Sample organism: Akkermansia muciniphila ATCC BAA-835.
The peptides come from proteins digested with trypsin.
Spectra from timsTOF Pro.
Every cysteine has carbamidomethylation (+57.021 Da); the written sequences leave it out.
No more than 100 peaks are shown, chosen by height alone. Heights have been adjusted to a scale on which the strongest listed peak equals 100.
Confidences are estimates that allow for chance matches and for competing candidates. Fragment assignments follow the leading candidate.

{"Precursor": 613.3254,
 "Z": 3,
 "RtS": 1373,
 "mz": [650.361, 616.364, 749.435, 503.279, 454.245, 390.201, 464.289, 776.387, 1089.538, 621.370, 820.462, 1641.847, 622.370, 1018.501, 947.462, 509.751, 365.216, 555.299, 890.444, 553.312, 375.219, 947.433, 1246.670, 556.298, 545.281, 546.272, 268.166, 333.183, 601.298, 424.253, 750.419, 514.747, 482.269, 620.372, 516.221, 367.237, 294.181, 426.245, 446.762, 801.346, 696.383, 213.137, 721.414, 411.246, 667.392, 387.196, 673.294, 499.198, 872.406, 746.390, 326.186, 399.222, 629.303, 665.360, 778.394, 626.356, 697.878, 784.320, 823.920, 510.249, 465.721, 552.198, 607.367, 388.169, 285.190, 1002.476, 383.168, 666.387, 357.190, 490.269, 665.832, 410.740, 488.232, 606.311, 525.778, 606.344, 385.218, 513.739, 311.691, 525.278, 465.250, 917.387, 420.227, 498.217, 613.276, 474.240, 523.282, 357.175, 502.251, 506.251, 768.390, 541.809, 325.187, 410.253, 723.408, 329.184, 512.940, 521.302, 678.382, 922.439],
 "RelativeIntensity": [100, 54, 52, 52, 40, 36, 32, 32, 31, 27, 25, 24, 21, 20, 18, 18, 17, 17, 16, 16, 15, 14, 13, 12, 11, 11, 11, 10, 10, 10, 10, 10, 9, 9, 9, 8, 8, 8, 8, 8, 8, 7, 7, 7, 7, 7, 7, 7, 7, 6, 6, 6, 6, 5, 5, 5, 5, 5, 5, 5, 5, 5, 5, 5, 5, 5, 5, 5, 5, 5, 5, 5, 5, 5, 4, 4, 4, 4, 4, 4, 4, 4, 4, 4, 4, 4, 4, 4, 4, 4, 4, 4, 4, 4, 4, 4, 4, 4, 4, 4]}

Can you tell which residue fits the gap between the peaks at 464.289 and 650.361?
Peak-to-peak difference 186.072; matches tryptophan (W), residue mass 186.079.

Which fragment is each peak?
ion	m/z
y3	333.183
y4	390.201
y5	503.279
y6	616.364
y7	776.387
y8	890.444
y9	947.462
y9 2+	474.240
y10	1018.501
y10 2+	509.751
y11	1089.538
y11 2+	545.281
y16	1641.847
b3	294.181
b4	365.216
b5	464.289
b6	650.361
b7	749.435
b8	820.462
y9-NH3 2+	465.721
a6	622.370
internal VPA	268.166
internal IGDA	357.175
internal AVW	357.190
internal VPAV	367.237
internal LIGD	399.222
internal PAVW	454.245
internal PAVWV	553.312
y10 2+ iso1	510.249

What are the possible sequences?
PVPAVWVAAGNCLIGDAK
How sure: confident
Other candidates: -

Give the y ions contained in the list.
y3, y4, y5, y6, y7, y8, y9, y10, y11 and y16.